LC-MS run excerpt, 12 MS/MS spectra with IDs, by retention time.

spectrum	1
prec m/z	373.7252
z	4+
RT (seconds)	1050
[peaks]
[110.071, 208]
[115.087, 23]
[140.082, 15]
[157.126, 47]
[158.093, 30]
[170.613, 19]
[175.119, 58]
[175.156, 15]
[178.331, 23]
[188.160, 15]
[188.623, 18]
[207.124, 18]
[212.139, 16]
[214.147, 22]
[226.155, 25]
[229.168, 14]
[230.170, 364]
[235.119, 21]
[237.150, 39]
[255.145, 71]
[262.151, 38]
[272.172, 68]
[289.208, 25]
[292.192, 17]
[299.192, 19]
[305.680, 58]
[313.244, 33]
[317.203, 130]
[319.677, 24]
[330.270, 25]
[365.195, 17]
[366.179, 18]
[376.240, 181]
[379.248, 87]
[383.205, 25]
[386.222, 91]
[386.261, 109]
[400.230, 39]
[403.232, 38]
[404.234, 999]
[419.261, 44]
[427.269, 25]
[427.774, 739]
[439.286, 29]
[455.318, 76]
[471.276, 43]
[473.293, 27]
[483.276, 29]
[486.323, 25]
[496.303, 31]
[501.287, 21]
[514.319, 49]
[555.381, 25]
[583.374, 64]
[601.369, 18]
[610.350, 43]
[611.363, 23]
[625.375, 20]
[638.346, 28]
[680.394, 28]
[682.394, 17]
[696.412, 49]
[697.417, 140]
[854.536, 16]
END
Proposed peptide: [TMT6plex]-SSPHPK[TMT6plex]QPR
Match confidence: firm
Monoisotopic mass: 1490.8723 Da
Error: -0.4 ppm
Labelled peaks: 110.071 = immonium H; 158.093 = y1-NH3; 175.119 = y1; 207.124 = PH-CO internal; 230.170 = intact tag; 235.119 = PH internal; 255.145 = y2-NH3; 272.172 = y2; 289.208 = a1; 317.203 = b1; 319.677 = b4++; 376.240 = a2; 379.248 = y4++; 383.205 = y3-NH3; 386.222 = b2-H2O; 400.230 = y3; 404.234 = b2; 419.261 = y5-NH3++; 427.774 = y5++; 455.318 = PK[TMT6plex] internal; 473.293 = a3; 483.276 = b3-H2O; 486.323 = K[TMT6plex]Q internal; 496.303 = y6++; 501.287 = b3; 583.374 = PK[TMT6plex]Q internal; 610.350 = a4; 638.346 = b4; 854.536 = y5

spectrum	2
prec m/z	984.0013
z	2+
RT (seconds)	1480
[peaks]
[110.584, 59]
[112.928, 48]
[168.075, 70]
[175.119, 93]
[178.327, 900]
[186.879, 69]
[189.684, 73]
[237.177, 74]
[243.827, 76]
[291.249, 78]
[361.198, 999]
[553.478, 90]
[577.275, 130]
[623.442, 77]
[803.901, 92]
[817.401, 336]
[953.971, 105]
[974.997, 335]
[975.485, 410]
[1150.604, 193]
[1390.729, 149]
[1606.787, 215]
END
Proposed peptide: [TMT6plex]-NRDSDK[TMT6plex]TDTDWR
Match confidence: good
Monoisotopic mass: 1965.9910 Da
Error: -1.5 ppm
Labelled peaks: 175.119 = y1; 361.198 = y2; 577.275 = y4; 803.901 = b10++; 817.401 = b5; 974.997 = parent-H2O++; 975.485 = parent-NH3++; 1150.604 = y7; 1390.729 = b8; 1606.787 = b10

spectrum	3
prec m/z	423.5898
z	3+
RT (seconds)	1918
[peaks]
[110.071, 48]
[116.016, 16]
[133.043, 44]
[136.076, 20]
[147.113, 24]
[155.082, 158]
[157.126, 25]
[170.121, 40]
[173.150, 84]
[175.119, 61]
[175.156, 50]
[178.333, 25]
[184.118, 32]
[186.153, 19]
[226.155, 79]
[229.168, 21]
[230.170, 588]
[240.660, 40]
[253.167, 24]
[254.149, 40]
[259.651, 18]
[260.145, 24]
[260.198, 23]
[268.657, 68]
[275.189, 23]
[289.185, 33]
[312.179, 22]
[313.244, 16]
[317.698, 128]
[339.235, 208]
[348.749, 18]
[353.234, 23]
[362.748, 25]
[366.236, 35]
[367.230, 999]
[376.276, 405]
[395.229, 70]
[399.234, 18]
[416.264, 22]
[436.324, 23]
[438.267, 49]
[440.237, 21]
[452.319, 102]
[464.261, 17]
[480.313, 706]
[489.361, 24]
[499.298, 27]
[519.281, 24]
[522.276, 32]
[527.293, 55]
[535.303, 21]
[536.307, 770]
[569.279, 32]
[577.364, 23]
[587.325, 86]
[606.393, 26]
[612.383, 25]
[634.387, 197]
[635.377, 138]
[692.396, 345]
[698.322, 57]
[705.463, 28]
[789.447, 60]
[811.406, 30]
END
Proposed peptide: [TMT6plex]-HLPGVC[Carbamidomethyl]K[TMT6plex]
Match confidence: firm
Monoisotopic mass: 1267.7477 Da
Error: -0.1 ppm
Labelled peaks: 110.071 = immonium H; 133.043 = immonium C(cam); 155.082 = PG internal; 184.118 = b1++; 230.170 = intact tag; 240.660 = b2++; 254.149 = PGV internal; 260.145 = y2-NH3++; 268.657 = y2++; 289.185 = b3++; 317.698 = b4++; 339.235 = a1; 367.230 = b1; 376.276 = y1; 395.229 = y5++; 452.319 = a2; 480.313 = b2; 519.281 = y2-NH3; 536.307 = y2; 577.364 = b3; 606.393 = a4; 634.387 = b4; 635.377 = y3; 692.396 = y4; 789.447 = y5

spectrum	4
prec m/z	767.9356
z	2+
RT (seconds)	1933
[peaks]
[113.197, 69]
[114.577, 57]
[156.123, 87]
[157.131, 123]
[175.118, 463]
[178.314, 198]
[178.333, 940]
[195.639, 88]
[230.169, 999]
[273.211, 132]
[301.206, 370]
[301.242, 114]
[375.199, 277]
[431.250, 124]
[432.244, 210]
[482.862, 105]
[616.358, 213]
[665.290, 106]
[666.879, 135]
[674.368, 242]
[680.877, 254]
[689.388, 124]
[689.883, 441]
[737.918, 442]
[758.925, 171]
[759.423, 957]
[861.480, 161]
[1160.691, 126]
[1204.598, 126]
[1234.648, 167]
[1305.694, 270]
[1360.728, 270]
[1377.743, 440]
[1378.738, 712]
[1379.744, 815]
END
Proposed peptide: [TMT6plex]-AMLEK[TMT6plex]EAER
Match confidence: firm
Monoisotopic mass: 1533.8591 Da
Error: -1.6 ppm
Labelled peaks: 175.118 = y1; 230.169 = intact tag; 273.211 = a1; 301.206 = b1; 375.199 = y3; 431.250 = y5++; 432.244 = b2; 616.358 = b7++; 674.368 = b4; 680.877 = b8++; 758.925 = parent-H2O++; 759.423 = parent-NH3++; 861.480 = y5; 1160.691 = b6; 1234.648 = y8; 1360.728 = b8

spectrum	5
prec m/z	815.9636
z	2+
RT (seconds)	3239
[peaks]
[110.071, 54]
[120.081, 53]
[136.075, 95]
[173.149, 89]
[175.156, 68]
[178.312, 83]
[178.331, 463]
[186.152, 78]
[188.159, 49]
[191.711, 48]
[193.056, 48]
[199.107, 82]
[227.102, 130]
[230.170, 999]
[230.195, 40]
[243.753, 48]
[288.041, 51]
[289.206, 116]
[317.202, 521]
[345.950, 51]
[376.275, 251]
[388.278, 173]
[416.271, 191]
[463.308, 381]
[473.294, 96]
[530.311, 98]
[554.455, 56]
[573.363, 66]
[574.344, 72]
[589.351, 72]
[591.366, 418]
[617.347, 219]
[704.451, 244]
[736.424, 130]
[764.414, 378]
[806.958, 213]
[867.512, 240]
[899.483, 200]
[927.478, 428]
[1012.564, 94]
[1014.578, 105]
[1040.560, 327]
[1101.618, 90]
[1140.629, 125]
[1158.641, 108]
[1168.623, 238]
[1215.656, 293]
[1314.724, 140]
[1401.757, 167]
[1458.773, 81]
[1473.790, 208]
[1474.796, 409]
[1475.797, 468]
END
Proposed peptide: [TMT6plex]-SVGGSFYLQSK[TMT6plex]
Match confidence: firm
Monoisotopic mass: 1629.9132 Da
Error: -0.3 ppm
Labelled peaks: 120.081 = immonium F; 136.075 = immonium Y; 230.170 = intact tag; 289.206 = a1; 317.202 = b1; 376.275 = y1; 388.278 = a2; 416.271 = b2; 463.308 = y2; 473.294 = b3; 530.311 = b4; 574.344 = y3-NH3; 589.351 = a5; 591.366 = y3; 617.347 = b5; 704.451 = y4; 736.424 = a6; 764.414 = b6; 806.958 = parent-H2O++; 867.512 = y5; 899.483 = a7; 927.478 = b7; 1012.564 = a8; 1014.578 = y6; 1040.560 = b8; 1101.618 = y7; 1140.629 = y8-H2O; 1158.641 = y8; 1168.623 = b9; 1215.656 = y9; 1314.724 = y10

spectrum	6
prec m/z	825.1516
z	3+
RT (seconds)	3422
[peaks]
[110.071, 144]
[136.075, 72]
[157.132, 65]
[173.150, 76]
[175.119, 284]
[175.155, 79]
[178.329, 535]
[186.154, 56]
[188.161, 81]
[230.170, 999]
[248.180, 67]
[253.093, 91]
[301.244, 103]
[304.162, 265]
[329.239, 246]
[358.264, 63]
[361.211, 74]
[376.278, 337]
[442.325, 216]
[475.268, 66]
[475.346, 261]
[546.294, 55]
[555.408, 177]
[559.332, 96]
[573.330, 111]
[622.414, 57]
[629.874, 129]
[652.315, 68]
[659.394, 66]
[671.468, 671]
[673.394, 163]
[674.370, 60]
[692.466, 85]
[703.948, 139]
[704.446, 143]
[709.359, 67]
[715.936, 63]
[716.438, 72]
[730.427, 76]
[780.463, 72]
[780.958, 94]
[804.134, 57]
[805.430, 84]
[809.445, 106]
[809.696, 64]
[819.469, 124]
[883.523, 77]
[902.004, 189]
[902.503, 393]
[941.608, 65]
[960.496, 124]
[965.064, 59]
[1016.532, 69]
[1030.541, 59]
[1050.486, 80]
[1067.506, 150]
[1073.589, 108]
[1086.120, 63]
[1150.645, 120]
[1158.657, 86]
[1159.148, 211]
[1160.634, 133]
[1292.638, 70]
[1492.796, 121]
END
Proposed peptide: [TMT6plex]-MNAQNK[TMT6plex]LSLTQDPVVK[TMT6plex]
Match confidence: firm
Monoisotopic mass: 2472.4343 Da
Error: -0.5 ppm
Labelled peaks: 230.170 = intact tag; 361.211 = b1; 376.278 = y1; 475.346 = y2; 546.294 = b3; 573.330 = b6++; 629.874 = b7++; 671.468 = y4; 673.394 = b8++; 780.463 = b10++; 780.958 = b10++ isotope; 819.469 = parent-NH3+++; 902.004 = b12++; 902.503 = b12++ isotope

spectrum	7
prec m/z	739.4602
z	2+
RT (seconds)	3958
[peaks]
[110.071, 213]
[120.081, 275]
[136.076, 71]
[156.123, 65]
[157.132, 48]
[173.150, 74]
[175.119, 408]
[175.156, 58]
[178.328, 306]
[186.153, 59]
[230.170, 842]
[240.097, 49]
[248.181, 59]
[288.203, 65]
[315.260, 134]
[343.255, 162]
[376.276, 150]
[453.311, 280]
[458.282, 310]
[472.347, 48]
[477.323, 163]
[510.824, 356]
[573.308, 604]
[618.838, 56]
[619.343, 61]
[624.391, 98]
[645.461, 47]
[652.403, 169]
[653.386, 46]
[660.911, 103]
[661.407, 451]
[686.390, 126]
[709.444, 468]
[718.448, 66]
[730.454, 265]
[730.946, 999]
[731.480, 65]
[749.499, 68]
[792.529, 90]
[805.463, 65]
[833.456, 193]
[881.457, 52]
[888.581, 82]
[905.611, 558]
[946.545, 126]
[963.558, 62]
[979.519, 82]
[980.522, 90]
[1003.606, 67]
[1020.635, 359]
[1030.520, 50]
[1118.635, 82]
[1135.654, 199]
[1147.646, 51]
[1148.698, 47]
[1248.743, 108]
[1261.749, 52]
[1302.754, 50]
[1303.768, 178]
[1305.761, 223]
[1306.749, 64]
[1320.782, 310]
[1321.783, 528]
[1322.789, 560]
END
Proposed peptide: [TMT6plex]-LDDLFLK[TMT6plex]R
Match confidence: firm
Monoisotopic mass: 1476.9070 Da
Error: -0.8 ppm
Labelled peaks: 120.081 = immonium F; 175.119 = y1; 230.170 = intact tag; 315.260 = a1; 343.255 = b1; 453.311 = y5++; 458.282 = b2; 510.824 = y6++; 573.308 = b3; 645.461 = y3; 652.403 = b7++; 686.390 = b4; 730.454 = parent-H2O++; 730.946 = parent-NH3++; 792.529 = y4; 805.463 = a5; 833.456 = b5; 888.581 = y5-NH3; 905.611 = y5; 946.545 = b6; 1003.606 = y6-NH3; 1020.635 = y6; 1118.635 = y7-NH3; 1135.654 = y7

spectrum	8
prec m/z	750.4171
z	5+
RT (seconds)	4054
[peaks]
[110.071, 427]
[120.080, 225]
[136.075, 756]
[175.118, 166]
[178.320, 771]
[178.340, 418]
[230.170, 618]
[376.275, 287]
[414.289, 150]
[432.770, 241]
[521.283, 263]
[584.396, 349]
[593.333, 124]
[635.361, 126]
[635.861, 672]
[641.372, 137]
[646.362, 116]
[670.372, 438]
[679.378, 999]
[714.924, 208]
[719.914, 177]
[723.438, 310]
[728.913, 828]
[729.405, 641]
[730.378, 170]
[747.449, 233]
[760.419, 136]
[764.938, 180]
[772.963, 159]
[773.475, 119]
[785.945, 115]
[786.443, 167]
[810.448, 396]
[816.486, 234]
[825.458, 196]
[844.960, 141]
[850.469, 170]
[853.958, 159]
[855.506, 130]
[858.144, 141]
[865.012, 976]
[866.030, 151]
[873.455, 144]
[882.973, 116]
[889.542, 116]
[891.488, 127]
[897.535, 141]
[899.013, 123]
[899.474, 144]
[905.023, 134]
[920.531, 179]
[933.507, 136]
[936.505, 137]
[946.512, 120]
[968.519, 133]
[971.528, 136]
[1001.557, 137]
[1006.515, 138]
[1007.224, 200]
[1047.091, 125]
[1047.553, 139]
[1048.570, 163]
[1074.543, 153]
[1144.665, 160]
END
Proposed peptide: [TMT6plex]-K[TMT6plex]YGGPPPDSVYSGQQPSVGTEIFVGK[TMT6plex]IPR
Match confidence: good
Monoisotopic mass: 3747.0604 Da
Error: -3.0 ppm
Labelled peaks: 120.080 = immonium F; 136.075 = immonium Y; 175.118 = y1; 230.170 = intact tag; 432.770 = b4++; 635.861 = b8++; 670.372 = b9-H2O++; 679.378 = b9++; 714.924 = y11-NH3++; 719.914 = b10-H2O++; 723.438 = y11++; 728.913 = b10++; 772.963 = y12++; 810.448 = b11++; 816.486 = y13++; 844.960 = b12-H2O++; 853.958 = b12++; 865.012 = y14++; 873.455 = b13-H2O++; 920.531 = y15-NH3++

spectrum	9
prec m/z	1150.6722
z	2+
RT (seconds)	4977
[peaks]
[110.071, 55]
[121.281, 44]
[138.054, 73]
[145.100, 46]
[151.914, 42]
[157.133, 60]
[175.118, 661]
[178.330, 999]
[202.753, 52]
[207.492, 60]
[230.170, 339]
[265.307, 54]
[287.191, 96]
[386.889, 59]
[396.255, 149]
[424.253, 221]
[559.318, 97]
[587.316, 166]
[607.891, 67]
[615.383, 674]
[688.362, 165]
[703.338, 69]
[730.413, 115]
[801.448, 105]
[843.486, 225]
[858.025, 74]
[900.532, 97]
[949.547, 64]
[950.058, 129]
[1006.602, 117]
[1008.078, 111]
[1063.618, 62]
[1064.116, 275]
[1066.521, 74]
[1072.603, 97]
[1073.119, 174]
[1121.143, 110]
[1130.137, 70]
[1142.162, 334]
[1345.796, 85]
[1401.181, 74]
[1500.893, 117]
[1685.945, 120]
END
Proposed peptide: [TMT6plex]-GHYTIGK[TMT6plex]EIIDLVLDR
Match confidence: firm
Monoisotopic mass: 2299.3306 Da
Error: -0.3 ppm
Labelled peaks: 110.071 = immonium H; 175.118 = y1; 230.170 = intact tag; 287.191 = b1; 396.255 = a2; 424.253 = b2; 559.318 = a3; 587.316 = b3; 615.383 = y5; 688.362 = b4; 730.413 = y6; 801.448 = b5; 843.486 = y7; 949.547 = b13++; 1063.618 = b15++; 1142.162 = parent-NH3++; 1685.945 = b11

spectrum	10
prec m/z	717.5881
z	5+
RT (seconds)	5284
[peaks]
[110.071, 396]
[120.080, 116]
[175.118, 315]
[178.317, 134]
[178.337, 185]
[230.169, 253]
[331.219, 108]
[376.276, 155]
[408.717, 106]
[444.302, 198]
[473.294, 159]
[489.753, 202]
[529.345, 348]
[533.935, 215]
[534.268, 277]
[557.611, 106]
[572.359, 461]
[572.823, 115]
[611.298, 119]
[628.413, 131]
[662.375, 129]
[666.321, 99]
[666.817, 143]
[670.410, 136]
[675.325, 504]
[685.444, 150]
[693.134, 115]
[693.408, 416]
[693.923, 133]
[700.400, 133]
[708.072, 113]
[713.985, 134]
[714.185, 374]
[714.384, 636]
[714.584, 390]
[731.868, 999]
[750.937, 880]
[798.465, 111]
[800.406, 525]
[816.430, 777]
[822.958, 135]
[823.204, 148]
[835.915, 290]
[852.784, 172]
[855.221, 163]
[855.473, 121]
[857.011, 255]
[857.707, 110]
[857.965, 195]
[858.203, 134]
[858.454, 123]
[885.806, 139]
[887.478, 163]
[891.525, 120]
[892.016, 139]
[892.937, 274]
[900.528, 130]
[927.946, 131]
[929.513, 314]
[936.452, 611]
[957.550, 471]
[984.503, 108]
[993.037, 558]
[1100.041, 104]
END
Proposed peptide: [TMT6plex]-TLQEDLVK[TMT6plex]DVLSNAHIQNELEREFER
Match confidence: firm
Monoisotopic mass: 3582.9048 Da
Error: -0.2 ppm
Labelled peaks: 110.071 = immonium H; 120.080 = immonium F; 175.118 = y1; 230.169 = intact tag; 331.219 = b1; 444.302 = b2; 473.294 = K[TMT6plex]D internal; 489.753 = y7++; 533.935 = y12+++; 534.268 = y12+++ isotope; 557.611 = y13+++; 572.359 = b3; 611.298 = y9++; 666.321 = y10-H2O++; 666.817 = y10-NH3++; 675.325 = y10++; 685.444 = DLVK[TMT6plex] internal; 708.072 = b15+++; 713.985 = parent-H2O^5; 714.185 = parent-NH3^5; 714.384 = parent-NH3^5 isotope; 714.584 = parent-NH3^5 2nd isotope; 731.868 = y11++; 750.937 = b9++; 816.430 = b5; 835.915 = y13++; 852.784 = y19+++; 857.011 = b11++; 885.806 = y20+++; 891.525 = b12-H2O++; 892.016 = b12-NH3++; 892.937 = y14++; 900.528 = b12++; 927.946 = y15-NH3++; 929.513 = b6; 936.452 = y15++; 957.550 = b13++; 1100.041 = y18++

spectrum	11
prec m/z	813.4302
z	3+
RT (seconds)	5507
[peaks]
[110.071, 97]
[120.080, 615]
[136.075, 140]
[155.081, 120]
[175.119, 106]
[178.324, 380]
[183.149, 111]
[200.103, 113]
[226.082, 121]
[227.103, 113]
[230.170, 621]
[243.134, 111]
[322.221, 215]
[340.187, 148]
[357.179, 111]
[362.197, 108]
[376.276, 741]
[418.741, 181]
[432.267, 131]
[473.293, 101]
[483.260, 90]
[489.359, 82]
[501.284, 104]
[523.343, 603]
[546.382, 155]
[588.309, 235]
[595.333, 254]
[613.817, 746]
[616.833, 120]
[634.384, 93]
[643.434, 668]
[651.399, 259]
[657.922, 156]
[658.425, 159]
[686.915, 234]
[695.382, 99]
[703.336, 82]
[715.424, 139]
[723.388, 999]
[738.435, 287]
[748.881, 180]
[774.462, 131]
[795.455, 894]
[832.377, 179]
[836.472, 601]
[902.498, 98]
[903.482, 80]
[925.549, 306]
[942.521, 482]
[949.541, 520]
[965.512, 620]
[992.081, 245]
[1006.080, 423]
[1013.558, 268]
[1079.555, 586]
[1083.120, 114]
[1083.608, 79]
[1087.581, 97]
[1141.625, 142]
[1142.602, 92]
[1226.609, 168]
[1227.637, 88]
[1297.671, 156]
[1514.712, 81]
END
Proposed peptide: [TMT6plex]-TTYQIENFAQAFGSQFK[TMT6plex]
Match confidence: firm
Monoisotopic mass: 2437.2684 Da
Error: +0.2 ppm
Labelled peaks: 120.080 = immonium F; 136.075 = immonium Y; 200.103 = AQ internal; 230.170 = intact tag; 243.134 = IE internal; 357.179 = IEN internal; 376.276 = y1; 432.267 = b2; 523.343 = y2; 595.333 = b3; 634.384 = y3-NH3; 651.399 = y3; 723.388 = b4; 738.435 = y4; 795.455 = y5; 836.472 = b5; 942.521 = y6; 965.512 = b6; 1013.558 = y7; 1079.555 = b7; 1141.625 = y8; 1226.609 = b8; 1297.671 = b9

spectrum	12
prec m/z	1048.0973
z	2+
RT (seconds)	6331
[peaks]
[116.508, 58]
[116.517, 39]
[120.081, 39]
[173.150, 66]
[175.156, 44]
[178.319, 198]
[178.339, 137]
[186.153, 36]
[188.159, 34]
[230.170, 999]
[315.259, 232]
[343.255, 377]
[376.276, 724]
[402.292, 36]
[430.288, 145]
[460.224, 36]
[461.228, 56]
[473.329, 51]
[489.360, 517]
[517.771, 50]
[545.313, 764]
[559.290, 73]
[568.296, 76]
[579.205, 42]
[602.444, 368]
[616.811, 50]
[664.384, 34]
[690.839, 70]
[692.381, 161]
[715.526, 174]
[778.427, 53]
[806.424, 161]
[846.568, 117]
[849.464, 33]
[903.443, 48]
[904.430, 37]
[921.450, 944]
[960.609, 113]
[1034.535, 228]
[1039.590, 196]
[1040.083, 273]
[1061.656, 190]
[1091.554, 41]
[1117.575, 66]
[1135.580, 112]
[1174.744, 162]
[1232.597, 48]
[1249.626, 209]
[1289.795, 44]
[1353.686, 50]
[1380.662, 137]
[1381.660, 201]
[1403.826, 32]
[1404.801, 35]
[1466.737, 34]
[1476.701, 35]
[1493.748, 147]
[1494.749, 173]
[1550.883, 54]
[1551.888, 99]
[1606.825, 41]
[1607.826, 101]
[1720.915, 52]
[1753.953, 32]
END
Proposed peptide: [TMT6plex]-LSDFNDITNMLLLK[TMT6plex]
Match confidence: firm
Monoisotopic mass: 2094.1801 Da
Error: -0.0 ppm
Labelled peaks: 120.081 = immonium F; 230.170 = intact tag; 315.259 = a1; 343.255 = b1; 376.276 = y1; 402.292 = a2; 430.288 = b2; 460.224 = ITNM internal; 489.360 = y2; 545.313 = b3; 602.444 = y3; 664.384 = a4; 692.381 = b4; 715.526 = y4; 778.427 = a5; 806.424 = b5; 846.568 = y5; 903.443 = b6-H2O; 904.430 = b6-NH3; 921.450 = b6; 960.609 = y6; 1034.535 = b7; 1039.590 = parent-NH3++; 1040.083 = parent-NH3++ isotope; 1061.656 = y7; 1117.575 = b8-H2O; 1135.580 = b8; 1174.744 = y8; 1232.597 = b9-NH3; 1249.626 = b9; 1380.662 = b10; 1381.660 = b10 isotope; 1493.748 = b11; 1494.749 = b11 isotope; 1550.883 = y11; 1551.888 = y11 isotope; 1606.825 = b12

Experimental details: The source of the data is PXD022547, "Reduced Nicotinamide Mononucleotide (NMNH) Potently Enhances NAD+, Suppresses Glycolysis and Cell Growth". Source species: Homo sapiens. The sample: material: cultured cells. The enzyme used for digestion was trypsin. Recorded with HCD fragmentation (instrument: Orbitrap Fusion Lumos).